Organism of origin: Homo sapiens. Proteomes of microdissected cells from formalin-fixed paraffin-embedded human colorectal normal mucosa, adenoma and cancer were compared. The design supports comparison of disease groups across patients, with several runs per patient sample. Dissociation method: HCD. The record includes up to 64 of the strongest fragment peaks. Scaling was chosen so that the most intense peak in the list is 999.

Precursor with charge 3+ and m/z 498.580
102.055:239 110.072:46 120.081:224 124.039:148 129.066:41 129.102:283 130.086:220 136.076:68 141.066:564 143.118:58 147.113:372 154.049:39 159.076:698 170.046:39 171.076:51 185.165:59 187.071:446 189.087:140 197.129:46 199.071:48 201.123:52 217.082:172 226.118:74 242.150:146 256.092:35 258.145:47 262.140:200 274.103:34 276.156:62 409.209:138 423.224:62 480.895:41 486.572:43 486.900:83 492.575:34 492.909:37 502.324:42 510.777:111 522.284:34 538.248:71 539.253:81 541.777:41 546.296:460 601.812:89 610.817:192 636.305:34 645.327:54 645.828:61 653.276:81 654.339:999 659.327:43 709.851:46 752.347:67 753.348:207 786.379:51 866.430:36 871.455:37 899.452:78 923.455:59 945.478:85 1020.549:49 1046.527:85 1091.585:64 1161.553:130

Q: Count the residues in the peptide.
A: A total of 13 residues.

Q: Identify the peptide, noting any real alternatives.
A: GESEANVREIFDK
Certainty: almost certain

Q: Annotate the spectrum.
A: 147.113 y1+, 262.140 y2+, 409.209 y3+, 1020.549 y8+, 510.777 y8++, 1091.585 y9+, 546.296 y9++, 610.817 y10++, 654.339 y11++, 187.071 b2+, 274.103 b3+, 129.102 y1-H2O+, 130.086 y1-NH3+, 601.812 y10-H2O++, 645.327 y11-H2O++, 709.851 y12-H2O++, 256.092 b3-H2O+, 159.076 a2+, 492.575 p-H2O+++, 189.087 int(ES-CO), 199.071 int(ES-H2O), 217.082 int(ES), 102.055 immonium E, 120.081 immonium F, 492.909 p-H2O+++ isotope, 645.828 y11-H2O++ isotope

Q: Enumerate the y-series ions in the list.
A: y1, y2, y3, y8, y9, y10 and y11.